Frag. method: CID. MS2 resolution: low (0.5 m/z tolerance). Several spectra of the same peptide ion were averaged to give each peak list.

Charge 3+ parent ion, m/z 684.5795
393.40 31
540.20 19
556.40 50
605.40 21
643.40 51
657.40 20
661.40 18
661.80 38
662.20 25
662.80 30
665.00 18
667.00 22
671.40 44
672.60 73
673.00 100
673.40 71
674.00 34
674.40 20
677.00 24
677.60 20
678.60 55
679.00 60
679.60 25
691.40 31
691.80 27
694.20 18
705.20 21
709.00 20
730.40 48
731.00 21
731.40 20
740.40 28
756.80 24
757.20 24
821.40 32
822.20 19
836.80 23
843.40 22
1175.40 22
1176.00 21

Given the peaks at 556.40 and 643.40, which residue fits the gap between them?
The two peaks differ by 87.00; this matches serine (S), residue mass 87.03.

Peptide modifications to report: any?
Yes. Modification list: carbamidomethylation on C4 and carbamidomethylation on C8.

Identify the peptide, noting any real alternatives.
SYEC[+57.0215]MGDC[+57.0215]GDFSSYMSR
Estimated confidence: secure
Close rivals: none in contention

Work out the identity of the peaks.
y3 393.40 | y4 556.40 | y5 643.40 | y6 730.40 | y10^2+ 605.40 | y12^2+ 691.40 | y13^2+ 756.80 | y14^2+ 836.80 | b4 540.20 | b5 671.40 | b7 843.40 | b10 1175.40 | b11^2+ 661.80 | b12^2+ 705.20 | b14-H2O^2+ 821.40 | prec-H2O^3+ 679.00

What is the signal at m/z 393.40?
The peak at m/z 393.40 belongs to y3, i.e. the last 3 residues (MSR), charge 1+.

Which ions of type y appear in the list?
y3, y4, y5, y6, y10, y12, y13 and y14.

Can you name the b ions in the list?
b4, b5, b7, b10, b11 and b12.